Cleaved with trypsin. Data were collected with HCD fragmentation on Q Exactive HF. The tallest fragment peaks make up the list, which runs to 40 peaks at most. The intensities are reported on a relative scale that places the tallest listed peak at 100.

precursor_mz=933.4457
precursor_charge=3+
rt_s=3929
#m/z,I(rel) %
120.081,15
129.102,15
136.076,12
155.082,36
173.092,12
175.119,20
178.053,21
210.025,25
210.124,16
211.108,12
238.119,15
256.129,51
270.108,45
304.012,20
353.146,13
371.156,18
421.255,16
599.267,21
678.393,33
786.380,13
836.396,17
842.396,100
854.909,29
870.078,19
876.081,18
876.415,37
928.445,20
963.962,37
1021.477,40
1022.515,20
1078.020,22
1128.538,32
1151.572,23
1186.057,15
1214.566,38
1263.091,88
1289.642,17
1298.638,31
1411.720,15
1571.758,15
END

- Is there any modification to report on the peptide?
  Affirmative: carbamidomethylation on C13.

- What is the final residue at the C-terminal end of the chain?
  That is arginine (R).

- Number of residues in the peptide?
  Peptide length = 24 residues.

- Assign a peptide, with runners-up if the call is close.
  ATTPGDTLDAFHC[Carbamidomethyl]LFETQDKEFVR
Probability: 99%
Also possible: none in contention

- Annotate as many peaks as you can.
  Imm-F 120.081
b2-H2O 155.082
b2 173.092
y1 175.119
b3-H2O 256.129
int(PGD) 270.108
int(TPGD) 371.156
y3 421.255
int(PGDTLD) 599.267
y5 678.393
y12 2+ 786.380
y21 3+ 842.396
y13 2+ 854.909
y22 3+ 876.081
y22 3+ isotope 876.415
y14 2+ 928.445
y15 2+ 963.962
y16 2+ 1021.477
y17 2+ 1078.020
y18 2+ 1128.538
y9 1151.572
y19 2+ 1186.057
y20 2+ 1214.566
y10 1298.638
y11 1411.720
y12 1571.758